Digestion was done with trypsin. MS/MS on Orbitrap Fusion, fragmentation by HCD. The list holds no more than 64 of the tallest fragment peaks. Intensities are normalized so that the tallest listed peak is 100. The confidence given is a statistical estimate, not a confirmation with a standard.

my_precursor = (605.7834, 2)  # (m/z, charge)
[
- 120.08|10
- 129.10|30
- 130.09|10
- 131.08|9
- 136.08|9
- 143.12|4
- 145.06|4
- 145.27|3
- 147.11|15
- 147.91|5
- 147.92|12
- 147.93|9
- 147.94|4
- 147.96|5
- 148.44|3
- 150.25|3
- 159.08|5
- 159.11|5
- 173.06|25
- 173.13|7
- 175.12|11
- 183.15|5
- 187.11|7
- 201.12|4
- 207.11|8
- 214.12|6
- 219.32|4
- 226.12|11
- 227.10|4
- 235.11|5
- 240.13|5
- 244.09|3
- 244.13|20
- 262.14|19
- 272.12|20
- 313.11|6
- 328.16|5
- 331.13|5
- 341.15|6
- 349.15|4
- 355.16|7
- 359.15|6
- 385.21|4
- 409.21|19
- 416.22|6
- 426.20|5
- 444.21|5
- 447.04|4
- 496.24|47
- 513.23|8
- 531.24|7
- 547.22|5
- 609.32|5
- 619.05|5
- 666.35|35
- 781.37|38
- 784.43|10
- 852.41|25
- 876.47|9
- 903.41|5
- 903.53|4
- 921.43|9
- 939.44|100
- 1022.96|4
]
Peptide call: N[+0.9840]GVSADGLSFDK (prob. 0.98)
Modifications: deamidation on N1
Elemental formula: C51H79N13O21
Theoretical neutral mass: 1209.5513 Da
Explained intensity: 71%
Backbone bonds with an ion: 10 of 11
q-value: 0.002
Precursor neutral mass: 1209.552 Da
Stretches of unproven order: N1-G2
Annotation:
| m/z | ion |
|---|---|
| 120.08 | imm(F) |
| 129.10 | y1-H2O |
| 130.09 | y1-NH3 |
| 131.08 | int. SA-CO |
| 145.06 | a2 |
| 147.11 | y1 |
| 159.08 | int. SA |
| 159.11 | int. VS-CO |
| 173.06 | b2 |
| 173.13 | int. LS-CO |
| 187.11 | int. VS |
| 201.12 | int. LS |
| 207.11 | int. SF-CO |
| 235.11 | int. SF |
| 244.09 | int. ADG |
| 244.13 | a3 |
| 262.14 | y2 |
| 272.12 | b3 |
| 331.13 | int. SADG |
| 341.15 | b4-H2O |
| 359.15 | b4 |
| 409.21 | y3 |
| 496.24 | y4 |
| 609.32 | y5 |
| 666.35 | y6 |
| 781.37 | y7 |
| 852.41 | y8 |
| 921.43 | y9-H2O |
| 939.44 | y9 |